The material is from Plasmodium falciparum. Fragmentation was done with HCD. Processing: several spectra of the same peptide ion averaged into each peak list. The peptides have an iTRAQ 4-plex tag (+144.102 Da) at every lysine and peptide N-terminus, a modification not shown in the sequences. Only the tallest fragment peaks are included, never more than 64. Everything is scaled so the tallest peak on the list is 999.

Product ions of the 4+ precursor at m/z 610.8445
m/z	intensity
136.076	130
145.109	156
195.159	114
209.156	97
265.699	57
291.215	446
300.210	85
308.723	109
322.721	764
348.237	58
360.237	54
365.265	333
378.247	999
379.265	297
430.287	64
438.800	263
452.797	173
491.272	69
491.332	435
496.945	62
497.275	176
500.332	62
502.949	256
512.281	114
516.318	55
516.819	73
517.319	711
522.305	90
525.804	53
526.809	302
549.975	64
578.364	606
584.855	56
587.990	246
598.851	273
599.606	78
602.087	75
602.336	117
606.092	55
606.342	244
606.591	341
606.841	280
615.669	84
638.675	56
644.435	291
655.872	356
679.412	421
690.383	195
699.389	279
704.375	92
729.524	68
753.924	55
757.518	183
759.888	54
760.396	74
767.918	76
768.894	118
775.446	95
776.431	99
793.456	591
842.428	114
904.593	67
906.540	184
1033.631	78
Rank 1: KLNLFEYNSHLNTSISK
How sure: 99%
Close rivals: -
PTMs: only the fixed ones
Formula: C102[13C]9H178N27[15N]3O31
Share of listed intensity explained: 79%
Backbone bonds with an ion: 16 of 16
Order not fixed by the main ion series: none
Fragment ions: 378.247 (y2); 322.721 (b3²⁺); 517.319 (b6²⁺); 578.364 (y4); 793.456 (y6); 291.215 (y1); 491.332 (y3); 679.412 (y5); 655.872 (b8²⁺); 606.591 (precursor-NH3⁴⁺); 379.265 (b4²⁺); 644.435 (b3); 606.841 (precursor-NH3⁴⁺ isotope); 699.389 (b9²⁺); 598.851 (b7²⁺); 587.990 (b12³⁺); 606.342 (precursor-H2O⁴⁺); 690.383 (b9-H2O²⁺); 906.540 (y7); 757.518 (b4); 452.797 (b5²⁺); 145.109 (whole tag); 136.076 (imm Y); 768.894 (y12²⁺); 842.428 (y13²⁺); 512.281 (b10³⁺); 776.431 (y6-NH3); 209.156 (b1²⁺); 775.446 (y6-H2O); 704.375 (y11²⁺); 522.305 (y8²⁺); 1033.631 (b6); 767.918 (b10²⁺); 760.396 (y12-H2O²⁺ isotope); 729.524 (a4); 904.593 (b5); 549.975 (b11³⁺); 265.699 (b2²⁺); 759.888 (y12-H2O²⁺); 360.237 (y2-H2O)